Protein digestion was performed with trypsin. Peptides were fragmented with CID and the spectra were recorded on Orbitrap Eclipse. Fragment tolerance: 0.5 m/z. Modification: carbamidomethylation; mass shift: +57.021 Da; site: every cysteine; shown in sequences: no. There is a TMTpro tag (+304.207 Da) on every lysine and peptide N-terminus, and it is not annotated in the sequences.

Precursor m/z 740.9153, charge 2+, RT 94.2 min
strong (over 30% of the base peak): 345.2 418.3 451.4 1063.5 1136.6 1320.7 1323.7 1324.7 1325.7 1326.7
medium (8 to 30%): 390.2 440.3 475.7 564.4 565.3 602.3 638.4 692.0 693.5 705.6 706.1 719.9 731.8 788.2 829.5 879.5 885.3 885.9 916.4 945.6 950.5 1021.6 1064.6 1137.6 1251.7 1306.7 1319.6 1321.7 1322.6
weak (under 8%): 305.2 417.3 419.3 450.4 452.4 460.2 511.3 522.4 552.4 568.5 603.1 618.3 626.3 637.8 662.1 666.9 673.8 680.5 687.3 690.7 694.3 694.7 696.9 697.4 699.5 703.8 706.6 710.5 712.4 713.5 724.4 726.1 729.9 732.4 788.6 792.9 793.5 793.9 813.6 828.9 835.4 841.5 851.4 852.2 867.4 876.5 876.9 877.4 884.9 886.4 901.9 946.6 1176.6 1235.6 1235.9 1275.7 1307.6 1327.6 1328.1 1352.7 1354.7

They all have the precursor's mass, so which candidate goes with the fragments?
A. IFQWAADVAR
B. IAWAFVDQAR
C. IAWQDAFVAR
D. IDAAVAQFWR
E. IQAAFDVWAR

A
Series b and y, matched ions: 15 for A, 4 for B, 6 for C, 4 for D and 7 for E.

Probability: 99%
Fragment assignments: 1136.6 b7, 1063.5 y9, 345.2 y3, 418.3 b1, 693.5 b3, 1064.6 y9 isotope, 879.5 b4, 1306.7 b9, 916.4 y8, 565.3 b2, 1021.6 b6, 390.2 a1, 1137.6 b7 isotope, 731.8 prec-H2O++, 950.5 b5, 788.2 y7, 602.3 y6, 1235.6 b8, 460.2 y4, 694.3 b3 isotope, 1307.6 b9 isotope, 419.3 b1 isotope, 603.1 y6 isotope, 851.4 a4